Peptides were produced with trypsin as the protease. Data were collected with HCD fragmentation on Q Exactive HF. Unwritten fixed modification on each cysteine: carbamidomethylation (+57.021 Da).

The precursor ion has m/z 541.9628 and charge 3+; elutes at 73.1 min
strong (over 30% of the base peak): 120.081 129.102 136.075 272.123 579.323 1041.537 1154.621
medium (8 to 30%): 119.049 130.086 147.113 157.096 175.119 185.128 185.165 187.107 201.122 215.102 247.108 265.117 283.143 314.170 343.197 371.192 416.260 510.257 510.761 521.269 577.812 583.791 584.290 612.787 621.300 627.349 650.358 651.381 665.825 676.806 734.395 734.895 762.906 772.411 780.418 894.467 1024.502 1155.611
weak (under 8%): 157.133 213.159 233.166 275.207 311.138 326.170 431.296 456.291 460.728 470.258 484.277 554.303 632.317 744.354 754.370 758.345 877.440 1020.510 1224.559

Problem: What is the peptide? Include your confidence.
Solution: VGDVVIFNEGYGVKK (confidence 0.99)

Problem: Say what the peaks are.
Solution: 120.081 (imm(F)), 129.102 (a2), 130.086 (y1-NH3), 136.075 (imm(Y)), 147.113 (y1), 157.096 (b2), 185.165 (internal VI-CO), 187.107 (internal DV-CO), 213.159 (internal VI), 215.102 (internal DV), 272.123 (b3), 275.207 (y2), 314.170 (internal DVV), 343.197 (a4), 371.192 (b4), 431.296 (y4), 470.258 (b5), 521.269 (y9++), 577.812 (y10++), 627.349 (y11++), 651.381 (y6), 734.395 (y13++), 734.895 (y13++ M+1), 762.906 (y14++), 780.418 (y7), 877.440 (y8-NH3), 894.467 (y8), 1024.502 (y9-NH3), 1041.537 (y9), 1154.621 (y10)

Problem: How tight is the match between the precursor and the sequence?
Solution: Theory gives m/z 541.9629; the error is then -0.1 ppm.

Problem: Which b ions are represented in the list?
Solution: b2, b3, b4 and b5.

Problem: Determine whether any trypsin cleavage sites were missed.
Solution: Cleavage did not occur after K14; the total is 1.